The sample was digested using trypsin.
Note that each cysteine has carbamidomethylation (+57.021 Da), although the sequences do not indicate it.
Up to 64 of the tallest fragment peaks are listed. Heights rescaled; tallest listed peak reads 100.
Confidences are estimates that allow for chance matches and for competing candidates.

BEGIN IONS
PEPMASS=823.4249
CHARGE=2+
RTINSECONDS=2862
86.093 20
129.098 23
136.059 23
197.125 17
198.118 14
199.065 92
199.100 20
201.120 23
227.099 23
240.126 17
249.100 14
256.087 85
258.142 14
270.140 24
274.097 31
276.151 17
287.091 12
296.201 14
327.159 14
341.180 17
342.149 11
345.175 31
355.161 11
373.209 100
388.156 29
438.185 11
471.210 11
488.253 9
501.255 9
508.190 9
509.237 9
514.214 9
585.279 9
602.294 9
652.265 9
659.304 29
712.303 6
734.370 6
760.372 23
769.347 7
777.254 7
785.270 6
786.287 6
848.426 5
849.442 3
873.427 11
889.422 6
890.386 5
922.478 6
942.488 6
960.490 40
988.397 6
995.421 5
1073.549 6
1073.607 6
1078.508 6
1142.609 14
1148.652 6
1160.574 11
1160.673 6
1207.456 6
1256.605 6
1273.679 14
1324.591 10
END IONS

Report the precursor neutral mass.
1644.835 Da [(m/z − 1.00728) × 2].

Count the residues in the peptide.
The peptide is 16 residues long.

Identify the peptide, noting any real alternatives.
1. DTGVLSLSLTGNDPEK - 99%

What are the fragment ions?
86.093  imm. L/I
199.065  b2-H2O
201.120  int(LS)
227.099  int(PE)
256.087  b3-H2O
258.142  y2-H2O
274.097  b3
276.151  y2
355.161  b4-H2O
373.209  y3
471.210  y4-NH3
488.253  y4
602.294  y5
659.304  y6
760.372  y7
873.427  y8
942.488  y9-H2O
960.490  y9
1073.549  y10
1142.609  y11-H2O
1160.574  y11
1256.605  b13-NH3
1273.679  y12

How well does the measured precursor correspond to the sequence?
The calculated m/z comes out at 823.4176, for an error of +8.9 ppm.